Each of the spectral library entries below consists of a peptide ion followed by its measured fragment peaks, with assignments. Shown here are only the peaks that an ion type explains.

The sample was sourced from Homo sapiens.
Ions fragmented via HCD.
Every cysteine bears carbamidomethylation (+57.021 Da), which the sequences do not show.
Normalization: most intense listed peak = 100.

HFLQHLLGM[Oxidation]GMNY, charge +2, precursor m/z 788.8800
110.0724 [25.2] H immonium
120.0818 [9.7] F immonium
136.0766 [11.3] Y immonium
257.1415 [13.0] a2
279.0985 [12.5] y2-NH3
285.1367 [40.2] b2
296.1260 [29.1] y2
380.2100 [10.1] b3-H2O
484.1898 [8.9] y4
526.2810 [17.6] b4
547.2871 [10.6] b9++
575.7994 [36.9] b10++
641.3195 [29.1] b11++
663.3417 [18.5] b5
688.2473 [35.5] y6
698.3405 [94.4] b12++
698.8396 [100.0] b12++ iso1
756.8793 [64.3] precursor-CH4SO++
776.4252 [36.1] b6
779.8744 [31.5] precursor-H2O++
780.3704 [74.2] precursor-NH3++
801.3323 [17.0] y7
889.5109 [55.9] b7
914.4229 [8.6] y8
946.5311 [8.8] b8
1051.4736 [7.3] y9
1093.5707 [12.7] b9
1281.6309 [14.1] b11
1292.6267 [13.3] y11
Match probability: 0.99

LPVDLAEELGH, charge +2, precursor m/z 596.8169
110.0722 [28.2] H immonium
156.0777 [61.3] y1
169.1345 [57.2] int PV-CO
183.1503 [37.8] a2
195.0896 [7.1] y2-H2O
197.1295 [32.4] int PV
211.1453 [50.3] b2
213.0994 [52.0] y2
310.2142 [9.6] b3
312.1569 [55.2] int PVD
326.1834 [28.8] y3
330.1307 [5.6] int AEE
397.2478 [10.3] a4
425.2418 [41.6] b4
437.2162 [8.1] y4-H2O
455.2273 [14.6] y4
496.2791 [12.6] int PVDLA
531.2697 [7.4] y10-H2O++
540.2760 [92.0] y10++
566.2590 [9.1] y5-H2O
584.2710 [25.0] y5
588.3054 [9.2] precursor-NH3++
625.3220 [6.8] int PVDLAE
655.3080 [56.0] y6
768.3926 [31.1] y7
883.4205 [100.0] y8
982.4894 [53.5] y9
1079.5417 [18.2] y10
Match probability: 0.99

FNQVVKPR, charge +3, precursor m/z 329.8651
120.0821 [100.0] F immonium
175.1205 [4.6] y1
243.1109 [16.0] int NQ
250.1733 [2.8] y4++
262.1215 [3.7] b2
272.1740 [27.3] y2
299.7075 [2.8] y5++
324.1900 [12.2] precursor-NH3+++
342.1801 [7.5] int NQV
355.2266 [14.4] y6-NH3++
363.7377 [8.8] y6++
390.1817 [2.9] b3
400.2703 [14.7] y3
412.2464 [27.4] y7-NH3++
420.7598 [61.2] y7++
499.3398 [24.5] y4
598.4086 [21.9] y5
Match probability: 0.99

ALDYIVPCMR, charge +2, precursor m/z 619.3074
136.0757 [16.4] Y immonium
157.1335 [58.1] a2
175.1190 [8.7] y1
185.1285 [35.3] b2
229.1179 [6.5] int LD
249.1599 [6.2] int YI-CO
251.1023 [15.4] int DY-CO
258.0906 [3.9] int PC
277.1545 [7.1] int YI
279.0976 [14.8] int DY
300.1552 [56.6] b3
392.1815 [17.4] int LDY
435.2238 [18.1] a4
463.2180 [20.9] b4
491.2494 [2.4] int DYIV
546.2151 [9.6] y4-NH3
548.3049 [4.7] a5
563.2424 [100.0] y4
576.3019 [6.3] b5
662.3110 [75.9] y5
775.3948 [49.0] y6
938.4581 [29.8] y7
1053.4849 [41.1] y8
Match probability: 0.99